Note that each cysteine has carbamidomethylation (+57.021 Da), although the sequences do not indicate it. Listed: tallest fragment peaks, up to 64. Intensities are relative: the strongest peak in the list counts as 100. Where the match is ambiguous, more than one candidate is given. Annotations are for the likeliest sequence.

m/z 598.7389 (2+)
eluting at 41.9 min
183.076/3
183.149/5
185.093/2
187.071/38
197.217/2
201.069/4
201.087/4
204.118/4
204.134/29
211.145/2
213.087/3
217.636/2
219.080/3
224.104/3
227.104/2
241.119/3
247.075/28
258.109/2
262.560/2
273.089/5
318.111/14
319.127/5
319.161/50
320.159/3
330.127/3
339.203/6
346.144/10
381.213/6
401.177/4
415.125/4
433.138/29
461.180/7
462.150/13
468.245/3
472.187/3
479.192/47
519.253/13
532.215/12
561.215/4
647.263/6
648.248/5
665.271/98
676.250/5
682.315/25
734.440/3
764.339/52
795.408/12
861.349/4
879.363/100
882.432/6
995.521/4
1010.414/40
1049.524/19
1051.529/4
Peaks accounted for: 879.363 -> y7 | 665.271 -> y5 | 764.339 -> y6 | 319.161 -> y3 | 479.192 -> y4 | 1010.414 -> y8 | 187.071 -> b2 | 433.138 -> b4 | 204.134 -> y2 | 247.075 -> int. MD | 318.111 -> b3 | 346.144 -> int. MDV | 461.180 -> y4-H2O | 648.248 -> y5-NH3 | 415.125 -> b4-H2O | 861.349 -> y7-H2O | 561.215 -> int. DVWC | 219.080 -> int. MD-CO
Interpretation: DAMDVWCN(+0.98)GK, 0.99
Error: -0.5 ppm | Intensity explained: 73% | Source protein: Fas apoptotic inhibitory molecule 1 (FAIM, Q9NVQ4) | Species: Homo sapiens | Measured neutral mass: 1195.463 Da

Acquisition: Sample: Homo sapiens. Sample details: run type: fraction series; material: cell lysate tryptic digest; method: 2D SCX-RP UHPLC-MS/MS, short gradients; fraction: SCX 5 mM salt step. Digestion: trypsin. The method of fragmentation was HCD.